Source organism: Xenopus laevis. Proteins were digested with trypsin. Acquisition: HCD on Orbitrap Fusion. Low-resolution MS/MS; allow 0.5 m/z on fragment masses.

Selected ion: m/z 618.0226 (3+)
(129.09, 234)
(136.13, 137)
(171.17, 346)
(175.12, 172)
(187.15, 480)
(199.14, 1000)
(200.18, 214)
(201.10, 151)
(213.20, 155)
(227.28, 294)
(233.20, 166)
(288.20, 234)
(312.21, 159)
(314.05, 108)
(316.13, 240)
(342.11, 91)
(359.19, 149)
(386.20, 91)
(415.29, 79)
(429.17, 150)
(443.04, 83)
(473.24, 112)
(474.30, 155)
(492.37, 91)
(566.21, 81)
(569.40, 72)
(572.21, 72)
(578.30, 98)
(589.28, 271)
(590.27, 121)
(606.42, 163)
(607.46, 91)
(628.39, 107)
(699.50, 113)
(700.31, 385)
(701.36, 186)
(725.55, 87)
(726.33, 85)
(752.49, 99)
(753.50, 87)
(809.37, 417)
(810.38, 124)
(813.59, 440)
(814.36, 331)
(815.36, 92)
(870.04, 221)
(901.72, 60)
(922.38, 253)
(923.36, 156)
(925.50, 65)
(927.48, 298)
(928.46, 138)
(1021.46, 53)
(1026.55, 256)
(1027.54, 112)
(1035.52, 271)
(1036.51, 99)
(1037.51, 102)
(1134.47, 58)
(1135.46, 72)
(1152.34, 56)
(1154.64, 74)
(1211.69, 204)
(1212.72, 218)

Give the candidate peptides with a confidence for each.
LLSDLVGKVLNPEDIAR (0.99)

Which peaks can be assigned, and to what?
y1	175.12
y3	359.19
y4	474.30
y6	700.31
y7	814.36
y8	927.48
y9	1026.55
y10	1154.64
y10^2	578.30
y11	1211.69
y11^2	606.42
y15^2	813.59
y16^2	870.04
b2	227.28
b3	314.05
b4	429.17
b9	925.50
a2	199.14
y6 13C	701.36
y7 13C	815.36
y8 13C	928.46
y9 13C	1027.54